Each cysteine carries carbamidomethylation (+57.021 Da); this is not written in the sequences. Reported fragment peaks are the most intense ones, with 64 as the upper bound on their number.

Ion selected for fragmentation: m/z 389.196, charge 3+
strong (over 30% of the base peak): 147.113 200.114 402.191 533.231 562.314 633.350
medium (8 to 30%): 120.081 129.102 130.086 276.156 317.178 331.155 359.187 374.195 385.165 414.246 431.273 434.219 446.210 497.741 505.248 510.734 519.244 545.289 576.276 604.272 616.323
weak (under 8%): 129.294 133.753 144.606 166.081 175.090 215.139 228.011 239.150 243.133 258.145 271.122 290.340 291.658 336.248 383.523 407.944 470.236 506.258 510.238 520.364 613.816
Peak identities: 147.113 y1 +K; 431.273 y3 +RQ; 562.314 y4 +M; 633.350 y5 +A; 317.178 y5++; 200.114 b1 +(+43.01)-R; 331.155 b2 +M; 166.081 b2++; 402.191 b3 +A; 533.231 b4 +M; 604.272 b5 +A; 446.210 b7++ +MR; 510.238 b8++ +Q; 129.102 y1-H2O; 130.086 y1-NH3; 258.145 y2-NH3; 414.246 y3-NH3; 545.289 y4-NH3; 616.323 y5-NH3; 385.165 b3-NH3; 374.195 a3; 576.276 a5; 383.523 precursor-NH3+++; 359.187 int AMR
Candidates, best first:
1. (+43.01)-RMAMAMRQK, 90%
Modified residues: carbamylation on the N-terminus
Elemental formula: C45H84N18O12S3
Theoretical neutral mass: 1164.5678 Da
Matched intensity: 76%
Backbone bonds with an ion: 8 of 8
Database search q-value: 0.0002
Observed mass: 1164.566 Da

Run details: Enzymatic digestion was performed using trypsin. Fragment spectra were generated by HCD and measured on Orbitrap Exploris 480.